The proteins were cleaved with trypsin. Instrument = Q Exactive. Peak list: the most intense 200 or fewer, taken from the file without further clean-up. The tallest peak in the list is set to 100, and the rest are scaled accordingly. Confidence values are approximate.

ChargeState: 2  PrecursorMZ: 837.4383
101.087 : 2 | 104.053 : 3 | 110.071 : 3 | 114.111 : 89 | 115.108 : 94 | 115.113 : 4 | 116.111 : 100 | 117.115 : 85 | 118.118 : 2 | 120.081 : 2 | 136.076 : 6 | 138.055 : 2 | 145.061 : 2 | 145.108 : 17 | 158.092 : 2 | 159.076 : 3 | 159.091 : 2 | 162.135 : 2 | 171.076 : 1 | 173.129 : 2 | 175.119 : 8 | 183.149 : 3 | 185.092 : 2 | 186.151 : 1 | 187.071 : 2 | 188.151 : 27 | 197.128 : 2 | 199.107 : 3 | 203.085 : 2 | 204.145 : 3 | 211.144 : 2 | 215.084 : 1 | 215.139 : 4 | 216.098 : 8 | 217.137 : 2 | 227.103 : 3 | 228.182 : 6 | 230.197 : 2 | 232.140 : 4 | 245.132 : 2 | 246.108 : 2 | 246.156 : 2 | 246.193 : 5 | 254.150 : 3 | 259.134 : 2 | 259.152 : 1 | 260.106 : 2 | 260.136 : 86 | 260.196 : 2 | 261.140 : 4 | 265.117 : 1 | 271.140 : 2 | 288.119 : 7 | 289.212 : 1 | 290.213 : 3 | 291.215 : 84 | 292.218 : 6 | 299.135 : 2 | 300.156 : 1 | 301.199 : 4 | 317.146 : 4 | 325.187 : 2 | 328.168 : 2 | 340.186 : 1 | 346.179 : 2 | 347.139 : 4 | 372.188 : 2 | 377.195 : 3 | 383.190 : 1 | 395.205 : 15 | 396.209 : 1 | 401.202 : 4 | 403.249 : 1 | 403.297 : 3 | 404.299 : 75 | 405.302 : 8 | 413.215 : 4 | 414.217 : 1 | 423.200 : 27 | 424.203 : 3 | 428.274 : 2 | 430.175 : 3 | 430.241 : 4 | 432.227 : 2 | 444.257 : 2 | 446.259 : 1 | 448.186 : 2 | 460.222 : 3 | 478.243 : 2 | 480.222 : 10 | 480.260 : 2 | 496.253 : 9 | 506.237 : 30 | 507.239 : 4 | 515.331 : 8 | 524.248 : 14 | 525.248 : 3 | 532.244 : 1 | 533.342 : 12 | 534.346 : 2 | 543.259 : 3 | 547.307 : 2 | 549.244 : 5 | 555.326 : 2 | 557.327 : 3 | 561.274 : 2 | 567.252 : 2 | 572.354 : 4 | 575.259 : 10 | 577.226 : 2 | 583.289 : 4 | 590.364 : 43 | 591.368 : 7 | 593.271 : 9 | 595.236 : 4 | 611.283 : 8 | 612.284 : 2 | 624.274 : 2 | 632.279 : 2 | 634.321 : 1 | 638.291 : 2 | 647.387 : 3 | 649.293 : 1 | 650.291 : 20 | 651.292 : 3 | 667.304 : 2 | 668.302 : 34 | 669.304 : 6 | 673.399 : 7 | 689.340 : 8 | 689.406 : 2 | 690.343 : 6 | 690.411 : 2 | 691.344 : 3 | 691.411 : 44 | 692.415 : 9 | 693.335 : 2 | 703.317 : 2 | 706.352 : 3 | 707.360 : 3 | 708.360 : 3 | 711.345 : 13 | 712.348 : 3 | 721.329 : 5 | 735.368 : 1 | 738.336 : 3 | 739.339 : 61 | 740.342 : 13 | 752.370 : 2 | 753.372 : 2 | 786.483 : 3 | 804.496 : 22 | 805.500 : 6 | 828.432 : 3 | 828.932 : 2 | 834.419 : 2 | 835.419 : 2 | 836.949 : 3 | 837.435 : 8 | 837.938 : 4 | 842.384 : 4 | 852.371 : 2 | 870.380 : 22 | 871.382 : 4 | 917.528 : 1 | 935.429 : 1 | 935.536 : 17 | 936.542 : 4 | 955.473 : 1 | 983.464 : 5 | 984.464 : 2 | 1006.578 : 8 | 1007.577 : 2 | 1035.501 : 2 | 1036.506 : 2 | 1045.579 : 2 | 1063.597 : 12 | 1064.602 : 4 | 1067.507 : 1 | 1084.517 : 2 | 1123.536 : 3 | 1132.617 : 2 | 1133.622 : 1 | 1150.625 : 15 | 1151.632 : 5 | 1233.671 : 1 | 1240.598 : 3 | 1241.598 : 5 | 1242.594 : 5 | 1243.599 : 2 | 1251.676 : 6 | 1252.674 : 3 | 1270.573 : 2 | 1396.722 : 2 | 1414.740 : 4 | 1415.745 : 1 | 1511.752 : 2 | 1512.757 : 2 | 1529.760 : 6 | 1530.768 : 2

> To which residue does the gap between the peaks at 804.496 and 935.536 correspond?
The spacing comes out at 131.040. That corresponds to methionine (M), residue mass 131.040.

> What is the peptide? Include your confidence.
[iTRAQ4plex]-DYTSGAMLTGELK[iTRAQ4plex]
Confidence in the match: 99%

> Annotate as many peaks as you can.
104.053: imm(M)
114.111: tag reporter
115.108: tag reporter
115.113: tag reporter
116.111: tag reporter
117.115: tag reporter
118.118: tag reporter iso1
136.076: imm(Y)
145.061: SG internal
145.108: tag ion
159.076: TG internal
187.071: GE internal
197.128: LT-H2O internal
203.085: AM internal
215.139: LT internal
216.098: SGA internal
217.137: ML-CO internal
232.140: a1+
245.132: ML internal
246.108: TSG internal
260.106: GAM internal
260.136: b1+
261.140: b1+ iso1
265.117: YT internal
288.119: TGE internal
291.215: y1+
292.218: y1+ iso1
300.156: GEL internal
317.146: TSGA internal
328.168: MLT-H2O internal
346.179: MLT internal
347.139: SGAM internal
395.205: a2+
396.209: a2+ iso1
401.202: LTGE internal
404.299: y2+
405.302: y2+ iso1
423.200: b2+
424.203: b2+ iso1
496.253: a3+
506.237: b3-H2O+
507.239: b3-H2O+ iso1
515.331: y3-H2O+
524.248: b3+
525.248: b3+ iso1
533.342: y3+
534.346: y3+ iso1
572.354: y4-H2O+
583.289: a4+
590.364: y4+
591.368: y4+ iso1
593.271: b4-H2O+
611.283: b4+
612.284: b4+ iso1
650.291: b5-H2O+
651.292: b5-H2O+ iso1
668.302: b5+
669.304: b5+ iso1
673.399: y5-H2O+
691.411: y5+
692.415: y5+ iso1
711.345: a6+
712.348: a6+ iso1
721.329: b6-H2O+
739.339: b6+
740.342: b6+ iso1
786.483: y6-H2O+
804.496: y6+
805.500: y6+ iso1
828.432: precursor-H2O++
828.932: precursor-H2O++ iso1
837.435: precursor++
837.938: precursor++ iso1
842.384: a7+
852.371: b7-H2O+
870.380: b7+
871.382: b7+ iso1
917.528: y7-H2O+
935.536: y7+
936.542: y7+ iso1
955.473: a8+
983.464: b8+
984.464: b8+ iso1
1006.578: y8+
1007.577: y8+ iso1
1045.579: y9-H2O+
1063.597: y9+
1064.602: y9+ iso1
1084.517: b9+
1132.617: y10-H2O+
1133.622: y10-H2O+ iso1
1150.625: y10+
1151.632: y10+ iso1
1233.671: y11-H2O+
1251.676: y11+
1252.674: y11+ iso1
1270.573: b11+
1396.722: y12-H2O+
1414.740: y12+
1415.745: y12+ iso1

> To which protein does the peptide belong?
Tryptophan--tRNA ligase, cytoplasmic (Wars1, P32921), residues 423 to 435.

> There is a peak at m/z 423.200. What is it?
m/z 423.200 is assigned as b2+, that is, the first 2 residues (DY), charge 1+.